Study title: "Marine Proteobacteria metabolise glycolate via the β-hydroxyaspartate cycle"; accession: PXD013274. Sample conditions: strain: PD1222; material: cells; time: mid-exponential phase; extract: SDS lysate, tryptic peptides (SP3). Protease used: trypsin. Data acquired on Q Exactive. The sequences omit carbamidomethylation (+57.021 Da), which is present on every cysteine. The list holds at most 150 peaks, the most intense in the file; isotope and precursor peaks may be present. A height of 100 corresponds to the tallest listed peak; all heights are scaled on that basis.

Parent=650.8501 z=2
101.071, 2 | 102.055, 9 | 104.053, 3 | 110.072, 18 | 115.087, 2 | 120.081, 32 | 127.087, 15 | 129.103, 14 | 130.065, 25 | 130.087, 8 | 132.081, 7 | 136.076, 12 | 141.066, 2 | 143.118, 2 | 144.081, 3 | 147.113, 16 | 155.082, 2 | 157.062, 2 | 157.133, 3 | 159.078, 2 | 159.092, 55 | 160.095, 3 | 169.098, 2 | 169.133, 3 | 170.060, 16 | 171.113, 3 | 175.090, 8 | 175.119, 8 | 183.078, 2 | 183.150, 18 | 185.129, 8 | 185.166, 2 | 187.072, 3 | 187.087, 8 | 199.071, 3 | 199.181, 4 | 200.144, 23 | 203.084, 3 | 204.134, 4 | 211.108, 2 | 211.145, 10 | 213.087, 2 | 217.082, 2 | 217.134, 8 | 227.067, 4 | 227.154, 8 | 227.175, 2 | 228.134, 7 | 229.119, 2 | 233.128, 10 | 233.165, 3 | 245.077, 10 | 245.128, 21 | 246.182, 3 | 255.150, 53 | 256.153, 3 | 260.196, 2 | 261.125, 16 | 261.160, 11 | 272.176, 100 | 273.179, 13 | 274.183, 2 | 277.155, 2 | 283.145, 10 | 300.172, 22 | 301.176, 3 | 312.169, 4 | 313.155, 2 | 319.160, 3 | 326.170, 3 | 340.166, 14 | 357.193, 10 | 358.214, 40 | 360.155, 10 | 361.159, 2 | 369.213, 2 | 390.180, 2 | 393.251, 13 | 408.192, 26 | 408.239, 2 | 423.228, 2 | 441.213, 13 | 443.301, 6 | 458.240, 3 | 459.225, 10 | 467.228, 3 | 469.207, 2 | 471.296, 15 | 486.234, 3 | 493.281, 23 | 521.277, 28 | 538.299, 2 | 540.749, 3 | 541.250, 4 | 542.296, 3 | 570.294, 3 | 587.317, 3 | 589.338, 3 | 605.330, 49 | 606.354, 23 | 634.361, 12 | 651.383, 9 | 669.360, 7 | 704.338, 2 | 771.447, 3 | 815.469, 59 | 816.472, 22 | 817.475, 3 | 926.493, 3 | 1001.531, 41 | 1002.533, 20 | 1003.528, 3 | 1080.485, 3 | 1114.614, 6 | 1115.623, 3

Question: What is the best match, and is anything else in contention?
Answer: {"WLGEPLPDFVK": "very high, 99%"}

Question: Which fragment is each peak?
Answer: 147.113 y1 +K, 246.182 y2 +V, 393.251 y3 +F, 605.330 y5 +PD, 815.469 y7 +PL, 408.239 y7++, 1001.531 y9 +GE, 1114.614 y10 +L, 300.172 b2 +WL, 357.193 b3 +G, 486.234 b4 +E, 129.103 y1-H2O, 130.087 y1-NH3, 587.317 y5-H2O, 926.493 y8-H2O, 272.176 a2, 458.240 a4, 326.170 internal-LPD, 360.155 internal-PDF, 423.228 internal-PLPD, 459.225 internal-PDFV, 570.294 internal-PLPDF, 669.360 internal-PLPDFV, 102.055 immonium E, 120.081 immonium F, 159.092 immonium W, 160.095 immonium W 13C, 273.179 a2 13C, 274.183 a2 13C2, 301.176 b2 13C, 361.159 internal-PDF 13C, 816.472 y7 13C, 817.475 y7 13C2, 1002.533 y9 13C, 1003.528 y9 13C2, 1115.623 y10 13C

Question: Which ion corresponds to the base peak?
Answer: The peak at m/z 272.176 belongs to a2, i.e. the first 2 residues (WL), charge 1+, minus CO.

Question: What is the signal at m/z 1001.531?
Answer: At m/z 1001.531: y9, corresponding to the last 9 residues (GEPLPDFVK), charge 1+.